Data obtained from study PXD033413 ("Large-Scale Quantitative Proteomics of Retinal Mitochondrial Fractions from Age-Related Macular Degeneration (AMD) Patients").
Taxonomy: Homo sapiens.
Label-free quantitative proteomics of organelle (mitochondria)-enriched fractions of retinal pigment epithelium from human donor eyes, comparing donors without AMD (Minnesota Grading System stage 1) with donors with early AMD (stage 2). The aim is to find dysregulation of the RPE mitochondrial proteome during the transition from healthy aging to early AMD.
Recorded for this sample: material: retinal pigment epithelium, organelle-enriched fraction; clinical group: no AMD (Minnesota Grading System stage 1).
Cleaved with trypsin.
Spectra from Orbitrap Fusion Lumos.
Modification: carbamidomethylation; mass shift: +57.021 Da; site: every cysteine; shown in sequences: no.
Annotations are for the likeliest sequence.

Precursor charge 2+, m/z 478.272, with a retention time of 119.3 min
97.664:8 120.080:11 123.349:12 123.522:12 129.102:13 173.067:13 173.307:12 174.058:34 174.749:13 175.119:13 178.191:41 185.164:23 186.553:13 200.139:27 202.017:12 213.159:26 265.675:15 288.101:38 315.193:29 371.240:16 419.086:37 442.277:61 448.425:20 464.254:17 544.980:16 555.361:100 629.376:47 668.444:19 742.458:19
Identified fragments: 174.058 b1 | 175.119 y1 | 288.101 b2 | 371.240 y3 | 442.277 y4 | 555.361 y5 | 668.444 y6
Rank 1: (ac)-MNILAPVR (prob. 99%)
Monoisotopic mass: 954.5321 Da
Backbone bonds with an ion: 6 of 7
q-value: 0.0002
Taxon: Homo sapiens
Order not fixed by the main ion series: P6-V7